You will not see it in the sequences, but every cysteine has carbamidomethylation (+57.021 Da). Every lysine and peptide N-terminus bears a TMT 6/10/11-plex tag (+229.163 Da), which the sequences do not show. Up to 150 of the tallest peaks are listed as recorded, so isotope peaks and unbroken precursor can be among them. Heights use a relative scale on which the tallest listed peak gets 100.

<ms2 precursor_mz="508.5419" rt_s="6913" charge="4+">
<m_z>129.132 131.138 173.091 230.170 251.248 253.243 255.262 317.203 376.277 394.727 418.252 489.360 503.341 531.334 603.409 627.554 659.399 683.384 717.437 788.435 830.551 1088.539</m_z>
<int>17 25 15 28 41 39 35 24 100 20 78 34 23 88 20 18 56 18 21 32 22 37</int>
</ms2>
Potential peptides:
* STLQEANDILNNLK | near certain, 99%
Modified residues: only the fixed ones
Error: -1.4 ppm
Intensity explained: 74%
Cleavages seen: 10 of 13
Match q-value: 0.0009
Measured neutral mass: 2030.138 Da
Matched peaks: 376.277 [y_1]; 489.360 [y_2]; 603.409 [y_3]; 717.437 [y_4]; 317.203 [b_1]; 418.252 [b_2]; 531.334 [b_3]; 659.399 [b_4]; 788.435 [b_5]; 1088.539 [b_8]; 503.341 [a_3]; 230.170 [cleaved tag]; 129.132 [reporter]; 131.138 [reporter]

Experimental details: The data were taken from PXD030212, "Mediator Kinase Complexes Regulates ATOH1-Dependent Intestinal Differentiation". Sample from Mus musculus. Experimental condition: material: small intestinal organoids. Cleaved with trypsin. Acquisition instrument: Orbitrap Exploris 480.